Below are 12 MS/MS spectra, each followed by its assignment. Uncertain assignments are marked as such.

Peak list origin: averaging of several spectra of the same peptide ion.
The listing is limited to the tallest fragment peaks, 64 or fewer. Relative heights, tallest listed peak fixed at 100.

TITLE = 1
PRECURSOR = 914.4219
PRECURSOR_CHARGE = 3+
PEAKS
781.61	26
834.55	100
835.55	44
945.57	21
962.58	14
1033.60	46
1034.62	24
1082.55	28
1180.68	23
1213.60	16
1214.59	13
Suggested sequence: GETVSNHDELMSNFFAQPDALAYGK, probability 0.90
Calculated mass: 2740.2439 Da
Peak assignments: b14++ (781.61), y8 (834.55), y8 isotope (835.55), y9-NH3 or b17-H2O++ (945.57), y9 (962.58), y10 (1033.60), y10 isotope (1034.62), b10 (1082.55), y11 (1180.68), b11 (1213.60), b11 isotope (1214.59)

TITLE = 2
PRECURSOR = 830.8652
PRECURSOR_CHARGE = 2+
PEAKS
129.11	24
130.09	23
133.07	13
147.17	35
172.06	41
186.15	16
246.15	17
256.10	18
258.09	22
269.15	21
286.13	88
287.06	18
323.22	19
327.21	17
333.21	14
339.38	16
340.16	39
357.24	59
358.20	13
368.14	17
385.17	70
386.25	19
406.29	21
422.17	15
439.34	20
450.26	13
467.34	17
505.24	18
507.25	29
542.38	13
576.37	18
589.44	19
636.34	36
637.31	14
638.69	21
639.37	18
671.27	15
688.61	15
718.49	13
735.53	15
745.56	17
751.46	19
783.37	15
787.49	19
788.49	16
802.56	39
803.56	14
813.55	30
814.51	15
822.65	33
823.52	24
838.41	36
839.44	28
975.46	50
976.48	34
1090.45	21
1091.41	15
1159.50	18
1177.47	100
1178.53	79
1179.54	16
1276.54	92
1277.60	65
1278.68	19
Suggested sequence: GNNVVSDHSDETC(cam)VK, probability 0.99
Calculated mass: 1659.7159 Da
Peak assignments: y1-H2O (129.11), y1 (147.17), b2 (172.06), y2 (246.15), a3 (258.09), b3-NH3 (269.15), b3 (286.13), a4 (357.24), b4-NH3 (368.14), b4 (385.17), b4 isotope (386.25), y3 (406.29), b5-NH3 (467.34), y4 (507.25), y10++ (589.44), y5 (636.34), y5 isotope (637.31), y12++ (688.61), y13++ (745.56), y6 (751.46), y14++ (802.56), y7 (838.41), y8 (975.46), y8 isotope (976.48), y9 (1090.45), y9 isotope (1091.41), y10-H2O (1159.50), y10 (1177.47), y10 isotope (1178.53), y11 (1276.54), y11 isotope (1277.60)

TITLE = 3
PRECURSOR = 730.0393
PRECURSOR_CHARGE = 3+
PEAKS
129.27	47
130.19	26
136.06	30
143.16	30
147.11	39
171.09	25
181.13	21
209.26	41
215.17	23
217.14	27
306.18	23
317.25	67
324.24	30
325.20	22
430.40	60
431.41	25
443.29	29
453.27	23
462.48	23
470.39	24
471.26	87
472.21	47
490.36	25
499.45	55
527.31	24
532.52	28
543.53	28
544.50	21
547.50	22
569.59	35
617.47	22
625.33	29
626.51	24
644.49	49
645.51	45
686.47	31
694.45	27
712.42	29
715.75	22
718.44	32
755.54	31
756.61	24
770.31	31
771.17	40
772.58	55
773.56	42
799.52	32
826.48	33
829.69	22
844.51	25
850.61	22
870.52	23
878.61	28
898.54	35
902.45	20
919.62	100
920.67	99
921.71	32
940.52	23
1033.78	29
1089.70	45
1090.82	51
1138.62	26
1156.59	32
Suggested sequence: HADFPGSNN(deam)GTGLFQTIIGLK, probability 0.75; alternatively HADFPGSNNGTGLFQ(deam)TIIGLK, probability 0.20
Peak assignments (best match): y1 (147.11), a2 (181.13), b2 (209.26), b3-H2O (306.18), y3 (317.25), b3 (324.24), y4 (430.40), a4 (443.29), b4-H2O (453.27), b4 (471.26), y5 (543.53), b6 (625.33), y6 (644.49), b7-H2O (694.45), b7 (712.42), y7 (772.58), b8 (826.48), y17-H2O++ (850.61), y8 (919.62), y10 (1089.70), b12 (1156.59)

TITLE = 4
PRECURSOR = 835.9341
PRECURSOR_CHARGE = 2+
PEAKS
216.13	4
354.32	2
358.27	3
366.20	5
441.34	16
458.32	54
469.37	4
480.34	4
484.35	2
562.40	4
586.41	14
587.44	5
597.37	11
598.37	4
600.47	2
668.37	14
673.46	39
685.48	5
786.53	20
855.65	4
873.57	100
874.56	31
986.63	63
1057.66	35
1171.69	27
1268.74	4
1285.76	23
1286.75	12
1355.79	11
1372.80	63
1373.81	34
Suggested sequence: GAAVSNNAISLSQPWR, probability 0.99
Calculated mass: 1669.8536 Da
Peak assignments: a5 (358.27), y3-NH3 (441.34), y3 (458.32), y4 or a7 (586.41), b7-NH3 (597.37), b7-NH3 isotope (598.37), b8-NH3 (668.37), y5 (673.46), b8 (685.48), y6 (786.53), y7-H2O (855.65), y7 (873.57), y7 isotope (874.56), y8 (986.63), y9 (1057.66), y10 (1171.69), y11-NH3 (1268.74), y11 (1285.76), y11 isotope (1286.75), y12-NH3 (1355.79), y12 (1372.80), y12 isotope (1373.81)

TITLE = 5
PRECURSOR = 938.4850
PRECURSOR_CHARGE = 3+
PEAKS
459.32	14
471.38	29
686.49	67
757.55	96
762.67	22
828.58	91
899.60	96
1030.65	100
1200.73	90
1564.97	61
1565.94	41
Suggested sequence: IFLAGDSAGGNFVHNIAVMAAASEVPVR, probability 0.90
Calculated mass: 2812.4330 Da
Peak assignments: y6 (686.49), y7 (757.55), y8 (828.58), y9 (899.60), y10 (1030.65), y12 (1200.73), y15 (1564.97), y15 isotope (1565.94)

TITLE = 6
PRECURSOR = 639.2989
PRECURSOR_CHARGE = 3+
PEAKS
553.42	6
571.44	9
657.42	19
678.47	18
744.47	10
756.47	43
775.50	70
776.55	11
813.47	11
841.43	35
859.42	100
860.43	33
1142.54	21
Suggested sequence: GHIDFSSDPWPSISN(deam)GAK, probability 0.60; alternatively none of these, probability 0.40
Peak assignments: b5-NH3 (553.42), b6 (657.42), b7 (744.47), y8-H2O (756.47), b8 (859.42), b8 isotope (860.43), b10 (1142.54)

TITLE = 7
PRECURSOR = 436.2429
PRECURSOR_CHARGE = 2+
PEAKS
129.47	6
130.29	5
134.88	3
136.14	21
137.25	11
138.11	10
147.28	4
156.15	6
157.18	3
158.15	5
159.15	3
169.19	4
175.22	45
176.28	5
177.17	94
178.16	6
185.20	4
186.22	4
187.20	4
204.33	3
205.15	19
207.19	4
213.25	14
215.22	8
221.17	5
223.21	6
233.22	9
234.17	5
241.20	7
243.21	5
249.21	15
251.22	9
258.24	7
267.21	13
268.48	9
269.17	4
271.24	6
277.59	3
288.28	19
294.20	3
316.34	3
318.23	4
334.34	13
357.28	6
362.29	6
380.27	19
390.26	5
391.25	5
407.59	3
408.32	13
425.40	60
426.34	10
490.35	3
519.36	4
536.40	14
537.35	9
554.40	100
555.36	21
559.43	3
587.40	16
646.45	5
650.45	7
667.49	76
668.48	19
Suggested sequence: GFIEHIR, probability 0.99
Calculated mass: 870.4712 Da
Peak assignments: y1-NH3 (158.15), y1 (175.22), a2 (177.17), b2 (205.15), y2-NH3 (271.24), y2 (288.28), b3 (318.23), y5++ (334.34), y3 (425.40), y3 isotope (426.34), y4-H2O (536.40), y4 (554.40), y4 isotope (555.36), y5-NH3 (650.45), y5 (667.49), y5 isotope (668.48)

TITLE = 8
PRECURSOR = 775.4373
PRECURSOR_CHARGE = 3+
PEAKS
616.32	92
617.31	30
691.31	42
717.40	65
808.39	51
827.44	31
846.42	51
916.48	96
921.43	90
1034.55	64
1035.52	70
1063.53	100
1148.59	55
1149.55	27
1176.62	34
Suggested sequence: INPPDVAQTVLIFAAGTGISAIR, probability 0.90
Calculated mass: 2323.2900 Da
Peak assignments: y6 (616.32), y6 isotope (617.31), y7 (717.40), y10 (916.48), b10 (1035.52), y11 (1063.53), b11 (1148.59), b11 isotope (1149.55), y12 (1176.62)

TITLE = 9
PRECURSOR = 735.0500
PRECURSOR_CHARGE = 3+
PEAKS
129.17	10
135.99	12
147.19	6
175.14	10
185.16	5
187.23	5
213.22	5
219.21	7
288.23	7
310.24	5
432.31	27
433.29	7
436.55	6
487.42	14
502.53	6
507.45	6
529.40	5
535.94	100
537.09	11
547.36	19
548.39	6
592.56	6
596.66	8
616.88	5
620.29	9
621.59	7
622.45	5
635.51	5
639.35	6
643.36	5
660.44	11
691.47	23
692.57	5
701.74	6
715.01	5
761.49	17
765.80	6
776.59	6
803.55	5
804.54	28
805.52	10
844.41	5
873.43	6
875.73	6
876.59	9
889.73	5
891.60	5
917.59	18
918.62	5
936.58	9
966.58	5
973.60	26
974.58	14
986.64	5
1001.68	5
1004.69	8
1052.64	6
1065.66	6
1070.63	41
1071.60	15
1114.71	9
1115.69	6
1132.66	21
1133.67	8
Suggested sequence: GGGPTHLAILSQ(deam)PPDTIN(deam)GSIR, probability 0.99
Calculated mass: 2202.1281 Da
Peak assignments: y1 (175.14), y2 (288.23), y4 (432.31), y4 isotope (433.29), y9++ (487.42), b6 (507.45), y5-H2O (529.40), y10++ (535.94), y5 (547.36), y5 isotope (548.39), b7 (620.29), y6 (660.44), b8 (691.47), b8 isotope (692.57), y7 (761.49), b9 (804.54), b9 isotope (805.52), y8 (876.59), b10 or y17++ (917.59), y9 (973.60), y9 isotope (974.58), b11-H2O (986.64), b11 (1004.69), y10-H2O (1052.64), y10 (1070.63), y10 isotope (1071.60)

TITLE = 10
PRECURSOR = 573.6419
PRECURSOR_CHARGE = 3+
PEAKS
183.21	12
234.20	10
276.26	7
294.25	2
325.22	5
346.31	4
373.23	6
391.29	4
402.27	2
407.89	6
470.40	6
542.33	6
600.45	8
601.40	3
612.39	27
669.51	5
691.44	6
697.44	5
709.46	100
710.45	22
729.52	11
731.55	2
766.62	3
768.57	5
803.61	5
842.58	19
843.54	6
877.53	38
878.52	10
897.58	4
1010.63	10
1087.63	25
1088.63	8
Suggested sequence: IENFKPIPAPASSYGK, probability 0.90
Calculated mass: 1717.9039 Da
Peak assignments: b8++ (470.40), y6 (612.39), y7-H2O (691.44), y7 (709.46), y7 isotope (710.45), b6 (729.52), y15++ (803.61), b7 (842.58), b7 isotope (843.54), y9 (877.53), y9 isotope (878.52), b9 (1010.63), y11 (1087.63), y11 isotope (1088.63)

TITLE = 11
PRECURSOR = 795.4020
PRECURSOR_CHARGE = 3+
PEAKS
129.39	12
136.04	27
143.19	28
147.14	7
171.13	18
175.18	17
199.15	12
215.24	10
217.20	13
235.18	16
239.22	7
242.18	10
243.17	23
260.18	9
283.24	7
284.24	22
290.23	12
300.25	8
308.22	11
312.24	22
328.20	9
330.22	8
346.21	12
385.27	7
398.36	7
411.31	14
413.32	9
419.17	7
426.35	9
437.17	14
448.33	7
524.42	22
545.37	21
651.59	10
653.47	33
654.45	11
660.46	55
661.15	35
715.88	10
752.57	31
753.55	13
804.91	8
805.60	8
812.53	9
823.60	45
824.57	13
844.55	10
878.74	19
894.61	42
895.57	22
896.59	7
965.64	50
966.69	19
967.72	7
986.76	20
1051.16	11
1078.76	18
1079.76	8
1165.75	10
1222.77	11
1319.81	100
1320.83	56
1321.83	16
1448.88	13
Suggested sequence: GIIESEFC(cam)EPGSLAAAVELVHR, probability 0.99
Calculated mass: 2383.1842 Da
Peak assignments: a2 (143.19), b2 (171.13), y1 (175.18), b3 (284.24), y2 (312.24), a4 (385.27), y3 (411.31), b4 (413.32), y4 (524.42), y13-H2O++ (651.59), y5 (653.47), y5 isotope (654.45), y13++ (660.46), y6 (752.57), y6 isotope (753.55), y15++ (804.91), y7 (823.60), y7 isotope (824.57), y16++ (878.74), y8 (894.61), y8 isotope (895.57), y9 (965.64), y9 isotope (966.69), y18++ (986.76), y19++ (1051.16), y10 (1078.76), y10 isotope (1079.76), y11 (1165.75), y12 (1222.77), y13 (1319.81), y13 isotope (1320.83), y14 (1448.88)

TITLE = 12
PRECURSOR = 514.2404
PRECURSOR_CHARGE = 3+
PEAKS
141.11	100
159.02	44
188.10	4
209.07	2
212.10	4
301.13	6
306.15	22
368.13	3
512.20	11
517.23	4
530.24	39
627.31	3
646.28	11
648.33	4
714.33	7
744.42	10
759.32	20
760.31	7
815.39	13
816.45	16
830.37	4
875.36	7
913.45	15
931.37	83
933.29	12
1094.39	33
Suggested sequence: IWFYGDDDPKER, probability 0.90
Calculated mass: 1539.6994 Da
Peak assignments: imm(W) (159.02), y4-NH3 (512.20), y5-NH3 (627.31), y11++ (714.33), y6 (759.32), y6 isotope (760.31), y8-H2O (913.45), y8 (931.37), y9 (1094.39)

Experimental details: Sampled organism(s): Zea mays. Fragmented using HCD. The fragment scans are low resolution (about ±0.5 m/z).